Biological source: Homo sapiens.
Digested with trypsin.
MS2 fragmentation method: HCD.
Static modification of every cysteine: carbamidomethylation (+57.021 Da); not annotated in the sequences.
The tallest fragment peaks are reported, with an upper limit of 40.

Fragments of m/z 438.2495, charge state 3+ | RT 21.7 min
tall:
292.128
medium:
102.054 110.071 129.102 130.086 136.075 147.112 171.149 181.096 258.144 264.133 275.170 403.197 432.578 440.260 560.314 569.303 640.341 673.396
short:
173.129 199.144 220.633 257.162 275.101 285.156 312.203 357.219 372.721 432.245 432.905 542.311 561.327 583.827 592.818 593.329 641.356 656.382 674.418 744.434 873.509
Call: [Acetyl]-RLQEALERQK, secure, 99%
Mass error: +0.6 ppm; Bonds covered: 7 of 9; Precursor neutral mass: 1311.727 Da; Stretches of unproven order: R1-L2, E7-R8
Peaks accounted for: 102.054 E immonium | 129.102 y1-H2O | 130.086 y1-NH3 | 147.112 y1 | 220.633 b3++ | 257.162 y2-H2O | 258.144 y2-NH3 | 275.170 y2 | 285.156 b4++ | 312.203 b2 | 372.721 y6++ | 432.245 precursor-H2O+++ | 440.260 b3 | 560.314 y4 | 569.303 b4 | 640.341 b5 | 673.396 y5 | 744.434 y6